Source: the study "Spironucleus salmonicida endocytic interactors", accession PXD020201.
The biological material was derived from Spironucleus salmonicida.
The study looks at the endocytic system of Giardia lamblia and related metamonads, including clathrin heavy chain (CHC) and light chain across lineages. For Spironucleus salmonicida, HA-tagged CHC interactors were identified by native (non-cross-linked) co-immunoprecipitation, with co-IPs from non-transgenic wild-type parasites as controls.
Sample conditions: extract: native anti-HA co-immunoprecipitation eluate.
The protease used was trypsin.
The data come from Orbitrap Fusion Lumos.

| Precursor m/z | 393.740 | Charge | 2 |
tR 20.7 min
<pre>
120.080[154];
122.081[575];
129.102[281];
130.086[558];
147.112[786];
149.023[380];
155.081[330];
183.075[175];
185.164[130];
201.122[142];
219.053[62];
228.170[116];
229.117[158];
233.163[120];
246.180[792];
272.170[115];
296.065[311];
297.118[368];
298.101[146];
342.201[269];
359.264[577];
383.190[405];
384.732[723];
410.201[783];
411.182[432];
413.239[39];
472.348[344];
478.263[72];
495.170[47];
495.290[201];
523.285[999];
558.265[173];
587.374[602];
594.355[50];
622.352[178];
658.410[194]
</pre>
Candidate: QADLLVK (99%)
Theoretical neutral mass: 785.4647 Da
Explained intensity: 73%
Cleavages seen: 6 of 6
Taxon: Spironucleus salmonicida
Neutral mass: 785.465 Da
Stretches of unproven order: none
Peak assignments:
<pre>
120.080[154] <unassigned>;
122.081[575] <unassigned>;
129.102[281] <y1-H2O>;
130.086[558] <y1-NH3>;
147.112[786] <y1>;
149.023[380] <unassigned>;
155.081[330] <unassigned>;
183.075[175] <b2-NH3>;
185.164[130] <unassigned>;
201.122[142] <internal DL-CO>;
219.053[62] <unassigned>;
228.170[116] <y2-H2O>;
229.117[158] <internal DL>;
233.163[120] <unassigned>;
246.180[792] <y2>;
272.170[115] <unassigned>;
296.065[311] <unassigned>;
297.118[368] <b3-H2O>;
298.101[146] <b3-NH3>;
342.201[269] <internal DLL>;
359.264[577] <y3>;
383.190[405] <unassigned>;
384.732[723] <parent-H2O++>;
410.201[783] <b4-H2O>;
411.182[432] <b4-NH3>;
413.239[39] <internal ADLL>;
472.348[344] <y4>;
478.263[72] <unassigned>;
495.170[47] <unassigned>;
495.290[201] <unassigned>;
523.285[999] <b5-H2O>;
558.265[173] <unassigned>;
587.374[602] <y5>;
594.355[50] <unassigned>;
622.352[178] <b6-H2O>;
658.410[194] <y6>
</pre>